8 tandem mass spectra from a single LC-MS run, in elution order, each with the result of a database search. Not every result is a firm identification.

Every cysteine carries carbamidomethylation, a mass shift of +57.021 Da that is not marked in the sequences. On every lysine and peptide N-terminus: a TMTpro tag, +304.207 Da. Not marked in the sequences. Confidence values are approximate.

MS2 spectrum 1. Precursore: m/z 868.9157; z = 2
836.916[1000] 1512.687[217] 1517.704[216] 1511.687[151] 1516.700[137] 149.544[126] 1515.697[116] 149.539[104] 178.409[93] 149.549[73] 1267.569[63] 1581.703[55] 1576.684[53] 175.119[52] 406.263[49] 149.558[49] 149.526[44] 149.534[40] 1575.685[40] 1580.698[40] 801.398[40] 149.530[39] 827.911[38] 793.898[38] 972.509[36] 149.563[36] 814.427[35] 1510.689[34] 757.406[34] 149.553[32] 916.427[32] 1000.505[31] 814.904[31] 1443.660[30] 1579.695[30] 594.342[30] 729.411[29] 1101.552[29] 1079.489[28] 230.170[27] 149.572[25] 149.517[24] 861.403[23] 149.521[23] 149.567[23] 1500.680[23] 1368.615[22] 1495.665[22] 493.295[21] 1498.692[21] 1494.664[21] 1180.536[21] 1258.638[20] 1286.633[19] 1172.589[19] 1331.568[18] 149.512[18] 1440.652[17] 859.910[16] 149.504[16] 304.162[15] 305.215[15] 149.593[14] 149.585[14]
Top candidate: TSTYGWTANM[Oxidation]ER
Confidence in the match: fairly high
Also possible: none close
Calculated monoisotopic mass: 1735.8160 Da | Mass error: +0.5 ppm | Specificity: one end was not made by the enzyme
Peak assignments: 836.916 [parent-CH4SO²⁺], 1267.569 [y11-CH4SO], 175.119 [y1], 406.263 [b1], 972.509 [a6], 814.427 [b5], 757.406 [b4], 916.427 [y8-CH4SO], 1000.505 [b6], 594.342 [b3], 729.411 [a4], 1101.552 [b7], 1079.489 [y9-CH4SO], 493.295 [b2], 1180.536 [y10-CH4SO], 1258.638 [a9], 1286.633 [b9], 1172.589 [b8], 1331.568 [y11], 859.910 [parent-H2O²⁺], 304.162 [y2], 305.215 [cleaved tag]

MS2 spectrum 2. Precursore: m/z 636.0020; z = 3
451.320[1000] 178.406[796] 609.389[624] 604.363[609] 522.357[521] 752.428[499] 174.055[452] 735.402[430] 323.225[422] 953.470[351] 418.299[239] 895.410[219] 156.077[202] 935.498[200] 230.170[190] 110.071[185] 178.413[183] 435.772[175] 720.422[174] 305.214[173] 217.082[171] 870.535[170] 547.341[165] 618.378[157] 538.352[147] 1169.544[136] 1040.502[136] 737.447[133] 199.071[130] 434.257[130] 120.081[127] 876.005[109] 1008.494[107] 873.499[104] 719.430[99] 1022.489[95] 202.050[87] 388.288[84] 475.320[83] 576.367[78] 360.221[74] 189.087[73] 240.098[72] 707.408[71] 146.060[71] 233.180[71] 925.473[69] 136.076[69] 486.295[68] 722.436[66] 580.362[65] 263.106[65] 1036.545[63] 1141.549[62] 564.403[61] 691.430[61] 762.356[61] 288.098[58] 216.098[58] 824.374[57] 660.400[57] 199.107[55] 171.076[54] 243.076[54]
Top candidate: LGEMW[Dioxidation]SEQSAK
Confidence in the match: fairly high
Also possible: none close
Calculated monoisotopic mass: 1904.9799 Da | Mass error: +2.2 ppm | Species: Homo sapiens
Peak assignments: 451.320 [y1], 609.389 [y3], 604.363 [b3], 522.357 [y2], 735.402 [b4], 953.470 [b5], 418.299 [b1], 720.422 [y4-NH3], 305.214 [cleaved tag], 217.082 [int(SE)], 1169.544 [b7], 1040.502 [b6], 737.447 [y4], 199.071 [int(SE-H2O)], 719.430 [y4-H2O], 1022.489 [b6-H2O], 475.320 [b2], 576.367 [a3], 360.221 [y4-H2O²⁺], 189.087 [int(SE-CO)], 707.408 [a4], 925.473 [a5], 1141.549 [a7], 216.098 [int(QS)]

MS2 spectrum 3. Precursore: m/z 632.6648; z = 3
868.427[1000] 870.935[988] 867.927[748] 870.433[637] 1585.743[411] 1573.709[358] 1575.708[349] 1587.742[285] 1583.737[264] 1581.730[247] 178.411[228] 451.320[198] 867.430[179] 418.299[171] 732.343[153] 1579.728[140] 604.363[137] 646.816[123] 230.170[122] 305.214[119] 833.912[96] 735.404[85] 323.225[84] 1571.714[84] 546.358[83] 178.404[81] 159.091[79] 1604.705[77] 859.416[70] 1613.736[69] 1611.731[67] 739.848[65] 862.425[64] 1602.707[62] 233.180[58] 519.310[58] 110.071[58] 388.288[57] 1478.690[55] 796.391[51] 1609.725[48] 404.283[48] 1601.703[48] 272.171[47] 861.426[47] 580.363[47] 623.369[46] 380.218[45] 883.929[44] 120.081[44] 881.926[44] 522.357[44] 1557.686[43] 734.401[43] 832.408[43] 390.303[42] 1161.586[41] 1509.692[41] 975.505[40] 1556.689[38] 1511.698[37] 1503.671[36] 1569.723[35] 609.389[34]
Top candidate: LGEMWSEQSAK with a sodium ion in place of a proton (+21.982 Da); the site is not settled
Confidence in the match: low
Also possible: none close
Peak assignments: 451.320 [y1], 418.299 [b1], 604.363 [b3], 646.816 [y8²⁺], 305.214 [cleaved tag], 735.404 [b4], 159.091 [imm(W)], 739.848 [y10²⁺], 1478.690 [y10], 522.357 [y2], 390.303 [a1], 1161.586 [y7], 975.505 [y6], 609.389 [y3]

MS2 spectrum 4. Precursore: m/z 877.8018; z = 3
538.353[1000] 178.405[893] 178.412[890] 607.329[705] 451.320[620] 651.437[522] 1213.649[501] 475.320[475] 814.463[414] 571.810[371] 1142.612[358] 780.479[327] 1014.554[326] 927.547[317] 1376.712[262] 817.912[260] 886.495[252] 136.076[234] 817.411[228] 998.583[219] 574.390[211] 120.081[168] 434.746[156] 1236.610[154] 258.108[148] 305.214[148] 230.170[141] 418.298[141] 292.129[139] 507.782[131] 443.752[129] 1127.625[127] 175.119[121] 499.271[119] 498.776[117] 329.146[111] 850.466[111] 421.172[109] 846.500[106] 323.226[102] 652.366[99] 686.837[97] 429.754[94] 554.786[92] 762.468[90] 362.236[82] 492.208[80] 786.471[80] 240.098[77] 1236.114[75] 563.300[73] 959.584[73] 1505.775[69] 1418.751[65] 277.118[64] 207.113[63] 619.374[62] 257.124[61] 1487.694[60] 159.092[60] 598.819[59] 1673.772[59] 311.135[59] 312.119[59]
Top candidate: GIVD[Dehydrated]QSQQAYQEAFEISK
Confidence in the match: low
Also possible: GIVDQS[Dehydrated]QQAYQEAFEISK [very low]
The fragments leave the site open.
Species: Homo sapiens
Peak assignments under the best match: 538.353 [y2], 451.320 [y1], 651.437 [y3], 1213.649 [b9], 475.320 [b2], 1142.612 [b8], 780.479 [y4], 1014.554 [b7], 927.547 [y5], 1376.712 [b10], 886.495 [b6], 136.076 [imm(Y)], 998.583 [y6], 574.390 [b3], 120.081 [imm(F)], 258.108 [int(QE)], 305.214 [cleaved tag], 292.129 [int(YQ)], 1127.625 [y7], 329.146 [int(QEA)], 421.172 [int(YQE)], 762.468 [y4-H2O], 362.236 [b1], 492.208 [int(AYQE)], 240.098 [int(QE-H2O)], 1418.751 [y9], 277.118 [int(FE)], 257.124 [int(QQ)], 311.135 [int(QEA-H2O)]

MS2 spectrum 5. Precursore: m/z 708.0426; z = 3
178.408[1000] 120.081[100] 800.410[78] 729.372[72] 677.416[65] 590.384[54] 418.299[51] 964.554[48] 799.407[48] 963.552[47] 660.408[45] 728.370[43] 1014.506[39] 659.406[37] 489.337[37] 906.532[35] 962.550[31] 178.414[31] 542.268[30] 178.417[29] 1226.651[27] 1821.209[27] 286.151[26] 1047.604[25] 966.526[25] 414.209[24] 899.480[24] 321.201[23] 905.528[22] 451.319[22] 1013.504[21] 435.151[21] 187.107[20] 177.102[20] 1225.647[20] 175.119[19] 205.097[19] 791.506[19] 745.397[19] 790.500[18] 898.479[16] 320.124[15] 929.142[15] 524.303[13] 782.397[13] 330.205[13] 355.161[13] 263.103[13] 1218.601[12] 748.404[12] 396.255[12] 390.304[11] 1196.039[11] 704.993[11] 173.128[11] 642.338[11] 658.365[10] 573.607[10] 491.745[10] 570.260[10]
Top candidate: no confident match

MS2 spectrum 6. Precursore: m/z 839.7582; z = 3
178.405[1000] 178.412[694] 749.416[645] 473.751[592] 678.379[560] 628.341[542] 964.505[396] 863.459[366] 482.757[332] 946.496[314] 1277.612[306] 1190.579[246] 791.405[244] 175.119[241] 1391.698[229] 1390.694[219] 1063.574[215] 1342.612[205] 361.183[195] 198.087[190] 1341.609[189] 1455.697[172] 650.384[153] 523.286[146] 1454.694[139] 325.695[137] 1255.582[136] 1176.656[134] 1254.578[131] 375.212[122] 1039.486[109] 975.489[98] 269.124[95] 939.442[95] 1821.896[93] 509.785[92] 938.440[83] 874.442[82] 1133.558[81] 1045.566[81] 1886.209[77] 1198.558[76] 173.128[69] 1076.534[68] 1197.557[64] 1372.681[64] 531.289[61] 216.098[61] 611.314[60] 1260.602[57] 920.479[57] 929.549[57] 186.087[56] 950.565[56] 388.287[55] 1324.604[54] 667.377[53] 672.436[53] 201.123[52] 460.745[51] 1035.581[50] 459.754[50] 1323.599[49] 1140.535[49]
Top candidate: D[Dehydrated]LYANTVLSGGTTM[Oxidation]YPGIADR
Confidence in the match: fairly high
Also possible: none close
Calculated monoisotopic mass: 2516.2542 Da | Mass error: -0.6 ppm
Peak assignments: 749.416 [b4], 678.379 [b3], 628.341 [y6], 964.505 [b6], 863.459 [b5], 946.496 [b6-H2O], 1277.612 [y13-CH4SO], 1190.579 [y12-CH4SO], 791.405 [y7], 175.119 [y1], 1391.698 [y14-CH4SO+i], 1390.694 [y14-CH4SO], 1063.574 [b7], 1342.612 [y13+i], 361.183 [y3], 198.087 [int(NT-H2O)], 1341.609 [y13], 1455.697 [y14+i], 650.384 [a3], 1454.694 [y14], 1255.582 [y12+i], 1176.656 [b8], 1254.578 [y12], 1039.486 [y9], 975.489 [y9-CH4SO], 939.442 [y8+i], 938.440 [y8], 874.442 [y8-CH4SO], 1133.558 [y11-CH4SO], 1045.566 [b7-H2O], 1198.558 [y11+i], 173.128 [int(TV-CO)], 1076.534 [y10-CH4SO], 1197.557 [y11], 531.289 [y5], 216.098 [int(NT)], 611.314 [y6-NH3], 186.087 [int(AN)], 1324.604 [y13-H2O+i], 201.123 [int(TV)], 1035.581 [a7], 1323.599 [y13-H2O], 1140.535 [y10]

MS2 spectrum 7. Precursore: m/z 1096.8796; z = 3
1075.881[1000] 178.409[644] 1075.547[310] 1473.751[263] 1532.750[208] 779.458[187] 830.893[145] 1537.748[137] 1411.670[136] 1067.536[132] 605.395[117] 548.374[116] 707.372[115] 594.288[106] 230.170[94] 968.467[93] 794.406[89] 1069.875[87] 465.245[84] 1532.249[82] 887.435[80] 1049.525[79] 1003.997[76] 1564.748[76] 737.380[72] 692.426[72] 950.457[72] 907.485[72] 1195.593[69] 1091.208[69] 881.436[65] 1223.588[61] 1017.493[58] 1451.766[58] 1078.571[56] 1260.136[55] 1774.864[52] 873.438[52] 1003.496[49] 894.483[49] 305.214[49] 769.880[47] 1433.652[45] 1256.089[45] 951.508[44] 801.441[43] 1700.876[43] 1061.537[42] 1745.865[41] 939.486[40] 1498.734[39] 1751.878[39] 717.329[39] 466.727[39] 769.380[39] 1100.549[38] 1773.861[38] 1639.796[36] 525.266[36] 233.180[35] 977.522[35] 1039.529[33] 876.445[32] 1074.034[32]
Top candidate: unassigned

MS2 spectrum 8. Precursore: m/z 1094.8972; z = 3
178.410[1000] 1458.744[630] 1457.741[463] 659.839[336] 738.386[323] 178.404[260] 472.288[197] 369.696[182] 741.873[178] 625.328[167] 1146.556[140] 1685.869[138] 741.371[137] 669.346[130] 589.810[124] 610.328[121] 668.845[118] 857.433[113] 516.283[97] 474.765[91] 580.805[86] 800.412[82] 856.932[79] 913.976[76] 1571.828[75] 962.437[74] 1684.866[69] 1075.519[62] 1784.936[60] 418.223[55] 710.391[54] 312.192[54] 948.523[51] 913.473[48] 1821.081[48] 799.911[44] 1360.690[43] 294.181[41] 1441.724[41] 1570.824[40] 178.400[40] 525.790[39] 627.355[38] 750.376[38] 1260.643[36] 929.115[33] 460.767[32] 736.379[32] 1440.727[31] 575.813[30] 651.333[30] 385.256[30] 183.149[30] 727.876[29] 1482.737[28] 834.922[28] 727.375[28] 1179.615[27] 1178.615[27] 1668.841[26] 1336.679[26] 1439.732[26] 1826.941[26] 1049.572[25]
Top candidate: AD[Dehydrated]HQPLTEASYVNLPTIALCNTDSPLR
Confidence in the match: fairly high
Also possible: none close
Calculated monoisotopic mass: 3281.6675 Da | Mass error: +0.7 ppm
Peak assignments: 1458.744 [y13+i], 1457.741 [y13], 659.839 [b10-H2O²⁺], 738.386 [b4], 472.288 [y4], 369.696 [b4²⁺], 741.873 [b11-H2O²⁺+i], 625.328 [b9²⁺], 1146.556 [y10], 1685.869 [y15+i], 741.371 [b11-H2O²⁺], 669.346 [b10²⁺+i], 589.810 [b8²⁺], 610.328 [b3], 668.845 [b10²⁺], 857.433 [b13²⁺+i], 516.283 [b7-H2O²⁺], 474.765 [b6²⁺], 580.805 [b8-H2O²⁺], 800.412 [b12²⁺+i], 856.932 [b13²⁺], 913.976 [b14²⁺+i], 1571.828 [y14+i], 962.437 [y8], 1684.866 [y15], 1075.519 [y9], 418.223 [b5²⁺], 710.391 [a4], 312.192 [int(PLT)], 948.523 [b6], 913.473 [b14²⁺], 799.911 [b12²⁺], 1360.690 [y12], 294.181 [int(PLT-H2O)], 1441.724 [y13-NH3+i], 1570.824 [y14], 750.376 [b11²⁺], 1440.727 [y13-NH3], 385.256 [y3], 1179.615 [b8+i], 1178.615 [b8], 1336.679 [b10], 1439.732 [y13-H2O], 1049.572 [b7]

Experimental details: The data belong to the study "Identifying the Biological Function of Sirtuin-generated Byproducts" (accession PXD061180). Source species: Homo sapiens. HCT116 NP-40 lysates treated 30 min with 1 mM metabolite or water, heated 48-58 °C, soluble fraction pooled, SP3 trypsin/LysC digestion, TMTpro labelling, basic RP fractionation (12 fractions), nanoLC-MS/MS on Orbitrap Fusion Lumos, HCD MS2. Conditions of this sample: strain: HCT116; material: cell lysate; extract: soluble fraction after 48-58 °C heat gradient; multiplexed treatments: water control, O-acetyl-ADP-ribose, ADP-ribose, nicotinamide, NAD, AMP (1 mM each). Digestion: trypsin. Recorded with HCD fragmentation (instrument: Orbitrap Fusion Lumos).